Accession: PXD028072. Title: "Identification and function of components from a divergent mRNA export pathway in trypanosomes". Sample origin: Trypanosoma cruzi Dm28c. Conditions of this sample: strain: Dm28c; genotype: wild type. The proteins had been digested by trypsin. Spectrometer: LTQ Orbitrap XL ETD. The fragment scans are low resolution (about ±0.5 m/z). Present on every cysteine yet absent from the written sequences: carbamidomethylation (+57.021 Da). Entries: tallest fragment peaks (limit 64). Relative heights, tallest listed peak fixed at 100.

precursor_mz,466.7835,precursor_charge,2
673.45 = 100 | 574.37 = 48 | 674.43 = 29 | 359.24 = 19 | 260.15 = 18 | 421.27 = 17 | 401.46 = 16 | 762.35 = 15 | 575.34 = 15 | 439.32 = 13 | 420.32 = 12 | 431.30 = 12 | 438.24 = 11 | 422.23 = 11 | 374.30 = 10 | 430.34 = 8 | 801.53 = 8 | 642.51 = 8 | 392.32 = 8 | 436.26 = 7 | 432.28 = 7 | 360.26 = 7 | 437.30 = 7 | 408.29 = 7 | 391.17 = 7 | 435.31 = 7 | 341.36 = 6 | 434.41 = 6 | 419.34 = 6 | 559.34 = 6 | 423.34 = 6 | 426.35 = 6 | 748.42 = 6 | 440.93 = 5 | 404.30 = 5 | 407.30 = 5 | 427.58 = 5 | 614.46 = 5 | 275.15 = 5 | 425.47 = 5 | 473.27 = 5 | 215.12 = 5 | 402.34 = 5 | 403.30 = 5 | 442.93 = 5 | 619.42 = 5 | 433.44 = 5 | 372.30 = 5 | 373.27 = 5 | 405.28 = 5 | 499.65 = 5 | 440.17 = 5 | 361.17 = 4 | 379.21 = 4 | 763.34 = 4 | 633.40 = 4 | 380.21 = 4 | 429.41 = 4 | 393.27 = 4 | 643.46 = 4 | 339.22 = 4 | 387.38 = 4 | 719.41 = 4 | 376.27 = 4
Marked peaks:
y3	275.15
y4	374.30
y5	473.27
y6	574.37
y7	673.45
y8	801.53
y8²⁺	401.46
b2	260.15
b3	359.24
b5	559.34
y6 iso1	575.34
y7 iso1	674.43
Assignment: MKVTVVAGK (0.99)
Modified residues: none; Elemental formula: C41H77N11O11S; Share of listed intensity explained: 46%; Bond coverage: 6 of 8